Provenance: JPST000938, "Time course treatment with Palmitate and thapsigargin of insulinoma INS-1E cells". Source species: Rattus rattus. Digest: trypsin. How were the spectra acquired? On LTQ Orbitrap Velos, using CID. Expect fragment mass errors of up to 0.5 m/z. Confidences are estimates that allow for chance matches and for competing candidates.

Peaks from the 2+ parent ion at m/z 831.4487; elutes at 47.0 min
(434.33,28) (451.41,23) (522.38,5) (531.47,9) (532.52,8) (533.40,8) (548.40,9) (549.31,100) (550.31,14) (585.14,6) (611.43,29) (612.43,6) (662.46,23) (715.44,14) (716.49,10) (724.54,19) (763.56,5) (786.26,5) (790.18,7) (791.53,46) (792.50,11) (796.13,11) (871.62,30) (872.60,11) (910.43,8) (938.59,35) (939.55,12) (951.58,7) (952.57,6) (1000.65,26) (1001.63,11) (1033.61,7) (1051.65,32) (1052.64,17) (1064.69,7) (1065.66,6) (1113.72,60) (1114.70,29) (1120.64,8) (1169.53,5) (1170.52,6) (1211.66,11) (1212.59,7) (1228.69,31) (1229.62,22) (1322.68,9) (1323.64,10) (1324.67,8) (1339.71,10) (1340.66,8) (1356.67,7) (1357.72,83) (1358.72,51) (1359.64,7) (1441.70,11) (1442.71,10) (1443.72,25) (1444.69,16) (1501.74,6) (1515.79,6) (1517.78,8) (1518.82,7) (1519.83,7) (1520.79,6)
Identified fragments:
| m/z | ion |
|---|---|
| 451.41 | y1 |
| 611.43 | y2 |
| 724.54 | y3 |
| 871.62 | y4 |
| 1000.65 | y5 |
| 1113.72 | y6 |
| 1228.69 | y7 |
| 434.33 | b1 |
| 549.31 | b2 |
| 662.46 | b3 |
| 791.53 | b4 |
| 938.59 | b5 |
| 1051.65 | b6 |
| 1211.66 | b7 |
| 548.40 | y6-H2O++ |
| 531.47 | b2-H2O |
| 1033.61 | b6-H2O |
| 763.56 | a4 |
| 550.31 | b2 isotope |
| 612.43 | y2 isotope |
| 792.50 | b4 isotope |
| 872.60 | y4 isotope |
| 939.55 | b5 isotope |
| 1001.63 | y5 isotope |
| 1052.64 | b6 isotope |
| 1114.70 | y6 isotope |
| 1212.59 | b7 isotope |
| 1229.62 | y7 isotope |
Candidate peptides:
1. [iTRAQ8plex]-EDIEFIC[Carbamidomethyl]K[iTRAQ8plex] (90%)
Modified residues: an iTRAQ 8-plex tag on the N-terminus, carbamidomethylation on C7 and an iTRAQ 8-plex tag on K8 | Monoisotopic mass: 1660.8956 Da | Mass error: -7.6 ppm | Intensity explained: 61% | From protein: T-complex protein 1 subunit delta (Cct4, Q7TPB1) | Location: 331-338 | Residues whose order the peaks leave open: none